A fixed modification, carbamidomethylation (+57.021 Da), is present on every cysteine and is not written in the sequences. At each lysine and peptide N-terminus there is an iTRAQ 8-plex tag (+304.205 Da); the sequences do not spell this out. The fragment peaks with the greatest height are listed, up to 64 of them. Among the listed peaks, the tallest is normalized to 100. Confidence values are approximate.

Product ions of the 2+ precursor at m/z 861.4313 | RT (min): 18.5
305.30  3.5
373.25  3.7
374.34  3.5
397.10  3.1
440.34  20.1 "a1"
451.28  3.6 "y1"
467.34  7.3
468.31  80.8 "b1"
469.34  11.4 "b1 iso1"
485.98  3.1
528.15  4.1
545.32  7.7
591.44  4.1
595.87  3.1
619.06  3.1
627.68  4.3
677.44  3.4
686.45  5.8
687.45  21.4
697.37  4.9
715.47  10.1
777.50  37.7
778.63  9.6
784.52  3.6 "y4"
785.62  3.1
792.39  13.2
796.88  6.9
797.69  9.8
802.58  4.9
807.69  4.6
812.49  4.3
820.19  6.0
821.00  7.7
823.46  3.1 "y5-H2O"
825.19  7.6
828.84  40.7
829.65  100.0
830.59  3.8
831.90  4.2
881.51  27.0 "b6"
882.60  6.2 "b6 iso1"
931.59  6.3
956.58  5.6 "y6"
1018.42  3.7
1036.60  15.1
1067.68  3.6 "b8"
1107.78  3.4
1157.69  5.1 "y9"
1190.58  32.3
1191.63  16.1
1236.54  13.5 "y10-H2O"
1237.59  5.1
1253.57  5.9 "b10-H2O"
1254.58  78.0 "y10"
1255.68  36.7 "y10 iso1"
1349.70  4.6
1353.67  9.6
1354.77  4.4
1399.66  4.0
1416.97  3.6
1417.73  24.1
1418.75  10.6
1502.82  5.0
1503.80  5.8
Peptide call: YPGSGDGEM(+15.99)GK
Posterior probability: 0.99
Close rivals: none found
Monoisotopic mass: 1720.8552 Da | Error: -4.1 ppm | Order not fixed by the main ion series: G3-G5, M9-G10

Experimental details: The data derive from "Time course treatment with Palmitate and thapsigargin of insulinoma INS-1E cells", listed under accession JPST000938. In terms of species, the sample is from Rattus rattus. Sample details: material: INS-1E insulinoma cells; strain: INS-1E. Protein cleavage by trypsin. Fragment spectra were generated by CID and measured on LTQ Orbitrap Velos. Fragment masses are of low resolution, good to about 0.5 m/z.